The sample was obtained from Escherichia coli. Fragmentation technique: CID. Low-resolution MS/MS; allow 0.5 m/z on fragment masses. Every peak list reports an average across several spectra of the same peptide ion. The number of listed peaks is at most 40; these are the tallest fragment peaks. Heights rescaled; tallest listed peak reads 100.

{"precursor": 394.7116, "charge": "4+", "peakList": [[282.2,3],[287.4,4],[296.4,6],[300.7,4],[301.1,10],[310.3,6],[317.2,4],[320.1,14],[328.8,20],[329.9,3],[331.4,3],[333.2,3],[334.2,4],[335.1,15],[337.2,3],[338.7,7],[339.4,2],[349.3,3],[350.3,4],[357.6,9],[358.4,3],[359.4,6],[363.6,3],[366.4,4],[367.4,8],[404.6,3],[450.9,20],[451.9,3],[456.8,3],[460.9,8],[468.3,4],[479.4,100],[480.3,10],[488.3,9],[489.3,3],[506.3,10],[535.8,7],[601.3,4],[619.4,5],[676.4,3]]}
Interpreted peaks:
468.3  y4
328.8  y6^2
450.9  y8^2
301.1  y8^3
479.4  y9^2
320.1  y9^3
357.6  y10^3
506.3  b5
619.4  b6
676.4  b7
488.3  b5-H2O
Top candidate: AHPLSLGMLGMHGVR, 99%
Chemical formula: C68H114N22O17S2
Explained intensity: 60%
Backbone bonds with an ion: 5 of 14